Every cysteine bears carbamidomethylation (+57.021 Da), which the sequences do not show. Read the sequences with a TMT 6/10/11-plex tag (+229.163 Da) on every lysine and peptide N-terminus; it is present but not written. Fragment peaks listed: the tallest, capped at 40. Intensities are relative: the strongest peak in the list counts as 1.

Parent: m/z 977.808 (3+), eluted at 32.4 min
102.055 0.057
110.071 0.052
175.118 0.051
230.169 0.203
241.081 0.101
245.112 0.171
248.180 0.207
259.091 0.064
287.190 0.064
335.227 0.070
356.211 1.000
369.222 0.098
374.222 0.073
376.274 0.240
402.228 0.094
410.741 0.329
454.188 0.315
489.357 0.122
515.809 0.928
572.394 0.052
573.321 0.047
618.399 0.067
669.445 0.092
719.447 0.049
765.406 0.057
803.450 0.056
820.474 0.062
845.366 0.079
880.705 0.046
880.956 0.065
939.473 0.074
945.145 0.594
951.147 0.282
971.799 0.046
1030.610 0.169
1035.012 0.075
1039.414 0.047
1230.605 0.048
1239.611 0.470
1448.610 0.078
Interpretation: GS(ph)PPQSPPNEVEEEDPLPPTRPPR [fairly high, 90%]
Mods: phosphorylation on S2; Calculated monoisotopic mass: 2930.4014 Da; Intensity explained: 74%; Backbone bonds with an ion: 8 of 23; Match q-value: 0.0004; Residues the ladder does not order: P3-S6, P7-E14, P16-L17, P18-R21
Interpreted peaks: 102.055: Imm-E; 175.118: y1; 230.169: intact tag; 241.081: internal EE-H2O; 259.091: internal EE; 287.190: b1; 356.211: b2-H3PO4; 369.222: y3; 402.228: y7-NH3^2; 410.741: y7^2; 454.188: b2; 515.809: y9^2; 573.321: y10^2; 765.406: b6-H3PO4; 803.450: y7-NH3; 820.474: y7; 845.366: b6-H2O; 945.145: precursor-H3PO4^3; 971.799: precursor-H2O^3; 1030.610: y9; 1035.012: y18^2; 1230.605: y22-H2O^2; 1239.611: y22^2

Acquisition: Taxon: Danio rerio. enzyme=trypsin. Measured on Q Exactive Plus (HCD).